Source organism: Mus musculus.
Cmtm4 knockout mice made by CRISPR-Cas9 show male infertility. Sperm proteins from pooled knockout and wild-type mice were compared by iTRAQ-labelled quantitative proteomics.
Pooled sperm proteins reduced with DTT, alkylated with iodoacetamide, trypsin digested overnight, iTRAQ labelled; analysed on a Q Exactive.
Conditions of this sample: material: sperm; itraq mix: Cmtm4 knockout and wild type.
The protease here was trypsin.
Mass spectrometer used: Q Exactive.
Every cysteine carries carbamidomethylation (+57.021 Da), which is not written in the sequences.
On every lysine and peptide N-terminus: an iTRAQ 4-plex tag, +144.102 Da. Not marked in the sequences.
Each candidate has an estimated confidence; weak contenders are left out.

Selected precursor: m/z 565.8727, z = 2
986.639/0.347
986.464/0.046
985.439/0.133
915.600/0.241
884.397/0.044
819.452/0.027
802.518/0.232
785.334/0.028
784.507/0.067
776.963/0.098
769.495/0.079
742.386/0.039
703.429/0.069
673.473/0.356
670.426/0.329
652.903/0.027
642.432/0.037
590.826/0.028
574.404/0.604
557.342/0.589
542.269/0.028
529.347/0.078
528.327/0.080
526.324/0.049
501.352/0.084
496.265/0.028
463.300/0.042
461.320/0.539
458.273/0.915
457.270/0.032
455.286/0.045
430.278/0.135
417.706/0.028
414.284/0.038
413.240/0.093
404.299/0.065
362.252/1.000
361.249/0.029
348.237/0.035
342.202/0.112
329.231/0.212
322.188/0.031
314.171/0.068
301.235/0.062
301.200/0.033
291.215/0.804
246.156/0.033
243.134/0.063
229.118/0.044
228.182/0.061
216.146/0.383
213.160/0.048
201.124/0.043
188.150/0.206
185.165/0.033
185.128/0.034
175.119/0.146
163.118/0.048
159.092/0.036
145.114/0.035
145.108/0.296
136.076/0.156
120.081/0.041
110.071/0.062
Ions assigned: 145.108 -> whole tag; 185.165 -> int VL-28; 188.150 -> a1; 201.124 -> int EV-28; 213.160 -> int VL; 216.146 -> b1; 229.118 -> int EV; 243.134 -> int LE; 291.215 -> y1; 301.235 -> a2; 329.231 -> b2; 342.202 -> int LEV; 362.252 -> y2; 430.278 -> a3; 455.286 -> int LEVL; 458.273 -> b3; 461.320 -> y3; 529.347 -> a4; 557.342 -> b4; 574.404 -> y4; 642.432 -> a5; 670.426 -> b5; 673.473 -> y5; 769.495 -> b6; 784.507 -> y6-18; 802.518 -> y6; 915.600 -> y7
Candidates, best first:
1. ALEVLVAK (prob. 99%)
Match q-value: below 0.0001; Protein: Aldo-keto reductase family 1 member A1 (Akr1a1, Q9JII6); Position in protein: 146-153; Species: Mus musculus; Observed mass: 1129.731 Da